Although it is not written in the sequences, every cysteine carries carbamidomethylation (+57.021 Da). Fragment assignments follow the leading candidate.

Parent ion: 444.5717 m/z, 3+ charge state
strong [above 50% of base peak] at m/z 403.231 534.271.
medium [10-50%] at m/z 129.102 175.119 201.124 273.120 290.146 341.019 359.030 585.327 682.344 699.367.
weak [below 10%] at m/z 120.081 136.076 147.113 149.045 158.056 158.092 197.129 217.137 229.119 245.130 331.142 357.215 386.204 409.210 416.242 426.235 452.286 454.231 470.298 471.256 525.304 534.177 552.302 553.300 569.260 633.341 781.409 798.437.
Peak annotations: y1 175.119, y2 290.146, y3 403.231, y4 534.271, y5 633.341, y9++ 552.302, b2 229.119, b3 357.215, b4 470.298, b5 585.327, b6 699.367, b7 798.437, y1-NH3 158.092, y2-NH3 273.120, y3-NH3 386.204, b4-H2O 452.286, b6-NH3 682.344, b7-NH3 781.409, a2 201.124, ML-CO internal 217.137, ML internal 245.130, KLDN internal 471.256
Leading candidate: DLKLDNVMLDR
Estimated confidence: high
Modified residues: none
Formula: C56H98N16O19S
Monoisotopic mass: 1330.6915 Da
Error: +1.3 ppm
Bonds covered: 9 of 10
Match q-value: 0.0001
Organism: Mus musculus
Measured neutral mass: 1330.693 Da

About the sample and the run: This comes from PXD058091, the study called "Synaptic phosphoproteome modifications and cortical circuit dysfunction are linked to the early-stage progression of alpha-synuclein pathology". The sample was obtained from Mus musculus. Conditions of this sample: strain: C57; material: sensorimotor cortex homogenate; treatment: alpha-synuclein preformed fibrils; time: 3 months post-injection; extract: phosphopeptide enrichment (PolyMAC). The digesting enzyme was trypsin. Which instrument and fragmentation? Orbitrap Fusion Lumos and HCD.